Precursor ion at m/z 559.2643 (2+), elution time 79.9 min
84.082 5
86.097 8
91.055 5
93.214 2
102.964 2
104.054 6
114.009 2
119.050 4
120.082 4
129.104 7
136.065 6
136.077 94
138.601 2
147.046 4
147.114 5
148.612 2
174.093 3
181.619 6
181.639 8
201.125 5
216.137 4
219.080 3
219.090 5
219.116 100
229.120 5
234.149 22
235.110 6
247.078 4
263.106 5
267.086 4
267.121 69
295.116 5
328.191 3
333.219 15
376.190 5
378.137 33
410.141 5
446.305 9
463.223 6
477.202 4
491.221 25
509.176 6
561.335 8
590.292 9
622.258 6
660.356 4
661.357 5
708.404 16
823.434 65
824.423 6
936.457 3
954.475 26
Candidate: YMDFDLVSK (confident, 99%)
Mods: none; Chemical formula: C51H76N10O16S; Intensity explained: 71%; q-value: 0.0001; Termini: one end was not made by the enzyme; Order not shown by the fragments: none
Annotation: 84.082 = imm K-NH3, 86.097 = imm L/I, 104.054 = imm M, 120.082 = imm F, 129.104 = y(1)-H2O+, 136.077 = imm Y, 147.114 = y(1)+, 201.125 = int DL-CO, 216.137 = y(2)-H2O+, 229.120 = int DL, 234.149 = y(2)+, 235.110 = int DF-CO, 247.078 = int MD, 263.106 = int DF, 267.121 = a(2)+, 295.116 = b(2)+, 328.191 = int DLV, 333.219 = y(3)+, 376.190 = int FDL, 378.137 = int DFD, 410.141 = b(3)+, 446.305 = y(4)+, 491.221 = int DFDL, 509.176 = int MDFD, 561.335 = y(5)+, 708.404 = y(6)+, 823.434 = y(7)+, 936.457 = y(8)-H2O+, 954.475 = y(8)+

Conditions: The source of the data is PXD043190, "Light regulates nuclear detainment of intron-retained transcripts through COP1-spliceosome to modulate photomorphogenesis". Sample species: Arabidopsis thaliana. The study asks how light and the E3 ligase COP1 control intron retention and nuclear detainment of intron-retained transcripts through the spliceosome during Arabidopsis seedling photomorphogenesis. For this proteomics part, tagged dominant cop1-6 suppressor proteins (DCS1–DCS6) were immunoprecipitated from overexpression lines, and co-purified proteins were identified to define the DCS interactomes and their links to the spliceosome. Sample details: genotype: DCS1 overexpression (YFP tag); treatment: immunoprecipitation bait DCS1 (YFP tag). The digestion used trypsin. The mass spectrometer used was Orbitrap Fusion, with HCD as the fragmentation method.